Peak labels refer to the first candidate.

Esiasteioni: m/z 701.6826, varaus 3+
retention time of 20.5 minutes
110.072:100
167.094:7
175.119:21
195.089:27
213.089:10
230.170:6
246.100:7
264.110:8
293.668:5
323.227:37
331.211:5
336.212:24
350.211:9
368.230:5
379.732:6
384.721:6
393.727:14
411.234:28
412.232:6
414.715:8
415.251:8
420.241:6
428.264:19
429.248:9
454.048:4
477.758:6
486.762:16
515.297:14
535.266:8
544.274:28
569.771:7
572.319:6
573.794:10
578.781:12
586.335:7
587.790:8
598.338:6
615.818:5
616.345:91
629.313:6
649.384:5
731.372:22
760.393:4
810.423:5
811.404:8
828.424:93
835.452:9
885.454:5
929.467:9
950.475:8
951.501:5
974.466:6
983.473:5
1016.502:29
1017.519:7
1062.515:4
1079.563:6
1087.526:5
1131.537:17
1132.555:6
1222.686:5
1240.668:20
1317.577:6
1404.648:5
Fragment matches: Imm-H 110.072; y_8 828.424; y_6 616.345; y_10 1016.502; y_4-NH3 411.234; b_8²⁺ 544.274; y_7 731.372; y_1 175.119; y_4 428.264; y_11 1131.537; b_7²⁺ 486.762; y_5 515.297; b_5²⁺ 393.727; b_9-H2O²⁺ 578.781; internal PD 213.089; y_9 929.467; b_6²⁺ 429.248; b_4²⁺ 350.211; y_8-NH3 811.404; b_9²⁺ 587.790; b_8-H2O²⁺ 535.266; y_8²⁺ 414.715; b_3 586.335; y_6-H2O 598.338; b_6-H2O²⁺ 420.241; b_10-H2O²⁺ 629.313; b_5-H2O²⁺ 384.721; b_7-H2O²⁺ 477.758; y_14 1404.648; y_3 331.211; y_8-H2O 810.423; b_8 1087.526; b_3²⁺ 293.668
Putative peptide: (+304.21)-HGSLSADDSTPDTSPGVR
Estimated confidence: 0.99
Modifications: a TMTpro tag on the N-terminus
Precursor mass error: +2.8 ppm
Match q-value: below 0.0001
Protein: C2 calcium-dependent domain-containing protein 4C (C2cd4c, Q5HZI2)
Protein's organism: Mus musculus
Neutral mass: 2102.026 Da
Stretches of unproven order: H1-S3, G16-V17

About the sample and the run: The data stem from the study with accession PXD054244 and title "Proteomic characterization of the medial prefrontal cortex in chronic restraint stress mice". Species of origin: Mus musculus. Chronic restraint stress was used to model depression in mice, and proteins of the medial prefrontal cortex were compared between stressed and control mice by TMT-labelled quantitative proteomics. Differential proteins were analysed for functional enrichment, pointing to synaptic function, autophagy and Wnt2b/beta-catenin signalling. Recorded for this sample: material: medial prefrontal cortex. Cleaved with trypsin. Run on Orbitrap Fusion Lumos.